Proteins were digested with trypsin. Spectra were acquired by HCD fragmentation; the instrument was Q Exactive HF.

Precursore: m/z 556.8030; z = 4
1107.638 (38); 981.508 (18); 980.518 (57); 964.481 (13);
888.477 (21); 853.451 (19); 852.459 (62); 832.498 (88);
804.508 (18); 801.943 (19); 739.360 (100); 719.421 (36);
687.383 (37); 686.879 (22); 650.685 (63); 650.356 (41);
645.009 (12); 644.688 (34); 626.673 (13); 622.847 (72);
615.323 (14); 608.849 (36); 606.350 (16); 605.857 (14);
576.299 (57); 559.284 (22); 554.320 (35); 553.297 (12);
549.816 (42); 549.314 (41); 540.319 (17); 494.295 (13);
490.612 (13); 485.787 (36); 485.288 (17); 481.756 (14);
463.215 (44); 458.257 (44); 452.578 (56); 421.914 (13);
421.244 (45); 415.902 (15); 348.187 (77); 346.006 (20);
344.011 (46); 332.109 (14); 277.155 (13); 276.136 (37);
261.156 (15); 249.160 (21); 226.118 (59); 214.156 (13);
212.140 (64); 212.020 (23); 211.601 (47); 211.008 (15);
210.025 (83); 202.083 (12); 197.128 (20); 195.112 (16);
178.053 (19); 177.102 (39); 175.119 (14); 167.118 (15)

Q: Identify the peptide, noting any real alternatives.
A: KM(+15.99)PPRVPTAIHQLYLDSNK
ID confidence: 0.99

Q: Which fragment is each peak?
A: 261.16 y2, 348.19 y3, 463.22 y4, 576.30 y5, 739.36 y6, 852.46 y7, 980.52 y8, 559.28 y9²⁺, 650.36 y17³⁺, 276.14 b2, 1107.64 b10, 554.32 b10²⁺, 622.85 b11²⁺, 686.88 b12²⁺, 458.26 b12³⁺, 481.76 y8-H2O²⁺, 212.14 b2-CH4SO, 650.69 y17³⁺+i

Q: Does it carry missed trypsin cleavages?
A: Yes; the enzyme missed 2, after K1 and R5.